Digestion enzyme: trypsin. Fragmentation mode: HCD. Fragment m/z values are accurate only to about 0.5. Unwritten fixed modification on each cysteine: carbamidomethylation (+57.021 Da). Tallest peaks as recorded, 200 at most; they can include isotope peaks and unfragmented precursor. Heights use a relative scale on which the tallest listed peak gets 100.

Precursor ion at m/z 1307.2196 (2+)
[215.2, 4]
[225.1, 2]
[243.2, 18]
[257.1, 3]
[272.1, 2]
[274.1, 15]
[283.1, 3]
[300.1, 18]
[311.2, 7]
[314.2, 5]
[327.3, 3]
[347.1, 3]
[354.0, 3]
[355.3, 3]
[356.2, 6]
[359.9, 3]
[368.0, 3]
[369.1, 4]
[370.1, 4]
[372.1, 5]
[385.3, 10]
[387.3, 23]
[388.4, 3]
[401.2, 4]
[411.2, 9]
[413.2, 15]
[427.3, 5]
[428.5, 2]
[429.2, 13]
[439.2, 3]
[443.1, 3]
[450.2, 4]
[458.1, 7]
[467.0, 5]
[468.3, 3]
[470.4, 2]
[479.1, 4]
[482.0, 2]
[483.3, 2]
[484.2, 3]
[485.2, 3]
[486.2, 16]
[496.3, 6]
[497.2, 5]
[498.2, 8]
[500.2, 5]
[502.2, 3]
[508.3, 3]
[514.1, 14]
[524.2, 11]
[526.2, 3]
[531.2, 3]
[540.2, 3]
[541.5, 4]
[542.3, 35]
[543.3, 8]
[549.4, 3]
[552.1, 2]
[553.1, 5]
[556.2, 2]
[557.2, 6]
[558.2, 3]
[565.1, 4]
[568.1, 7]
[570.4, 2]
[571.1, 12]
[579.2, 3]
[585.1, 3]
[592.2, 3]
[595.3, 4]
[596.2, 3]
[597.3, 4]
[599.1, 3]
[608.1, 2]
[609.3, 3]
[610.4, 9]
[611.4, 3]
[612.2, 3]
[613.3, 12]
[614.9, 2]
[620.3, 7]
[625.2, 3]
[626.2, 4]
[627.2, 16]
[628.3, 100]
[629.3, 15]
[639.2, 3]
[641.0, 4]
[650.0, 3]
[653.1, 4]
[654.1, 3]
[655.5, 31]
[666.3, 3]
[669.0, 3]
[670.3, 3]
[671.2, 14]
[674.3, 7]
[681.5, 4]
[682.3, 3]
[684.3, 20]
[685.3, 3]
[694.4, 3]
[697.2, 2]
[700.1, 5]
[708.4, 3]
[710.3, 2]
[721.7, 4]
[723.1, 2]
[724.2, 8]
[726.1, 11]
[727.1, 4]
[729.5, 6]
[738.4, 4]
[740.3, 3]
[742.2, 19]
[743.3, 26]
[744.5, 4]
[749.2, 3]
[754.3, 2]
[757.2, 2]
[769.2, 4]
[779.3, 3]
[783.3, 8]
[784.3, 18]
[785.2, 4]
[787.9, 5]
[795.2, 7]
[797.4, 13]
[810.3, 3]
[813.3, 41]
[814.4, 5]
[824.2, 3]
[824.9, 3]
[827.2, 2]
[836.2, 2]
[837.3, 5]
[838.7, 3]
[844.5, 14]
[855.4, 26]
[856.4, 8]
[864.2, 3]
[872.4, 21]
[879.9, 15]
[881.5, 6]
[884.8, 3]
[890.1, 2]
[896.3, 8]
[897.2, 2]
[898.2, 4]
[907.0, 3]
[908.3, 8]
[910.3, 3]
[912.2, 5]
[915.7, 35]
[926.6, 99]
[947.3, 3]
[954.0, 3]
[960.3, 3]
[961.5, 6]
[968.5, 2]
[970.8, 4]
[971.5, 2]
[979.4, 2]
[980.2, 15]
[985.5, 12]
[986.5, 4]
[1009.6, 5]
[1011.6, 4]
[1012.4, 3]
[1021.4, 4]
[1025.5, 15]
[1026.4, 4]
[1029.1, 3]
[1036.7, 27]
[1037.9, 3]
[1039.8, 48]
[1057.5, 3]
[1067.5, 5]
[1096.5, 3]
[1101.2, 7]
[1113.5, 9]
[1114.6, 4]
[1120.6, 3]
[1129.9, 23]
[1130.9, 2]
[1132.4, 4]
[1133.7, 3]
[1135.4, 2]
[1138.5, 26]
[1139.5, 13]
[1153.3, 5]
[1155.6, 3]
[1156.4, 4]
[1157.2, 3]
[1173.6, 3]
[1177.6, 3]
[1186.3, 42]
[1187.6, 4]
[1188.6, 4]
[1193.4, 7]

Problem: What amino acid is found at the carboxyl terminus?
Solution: R (arginine).

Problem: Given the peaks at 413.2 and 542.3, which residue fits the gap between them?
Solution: A residue mass of 129.0, that of glutamate (E), matches the observed gap of 129.1.

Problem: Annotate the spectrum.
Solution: 243.2 b2; 274.1 y2; 356.2 b3; 385.3 a4; 387.3 y3; 388.4 y3 iso1; 413.2 b4; 486.2 y4; 514.1 a5; 524.2 b5-H2O; 542.3 b5; 543.3 b5 iso1; 610.4 y6-H2O; 627.2 a6; 628.3 y6; 629.3 y6 iso1; 655.5 b6; 743.3 y7; 744.5 y7 iso1; 784.3 b7; 785.2 b7 iso1; 844.5 y15++; 855.4 b8; 856.4 b8 iso1; 872.4 y8; 879.9 y16++; 915.7 y17++; 926.6 b9; 980.2 y18++; 985.5 y9; 986.5 y9 iso1; 1036.7 y19++; 1039.8 b10; 1113.5 y10; 1114.6 y10 iso1; 1129.9 y21++; 1138.5 b11; 1139.5 b11 iso1; 1186.3 y22++

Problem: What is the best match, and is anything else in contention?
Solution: IELGEIEAALVQHPQLEDAAVIVR (firm, 99%)

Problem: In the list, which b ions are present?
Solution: b2, b3, b4, b5, b6, b7, b8, b9, b10 and b11.

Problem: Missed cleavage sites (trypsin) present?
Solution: No site was missed.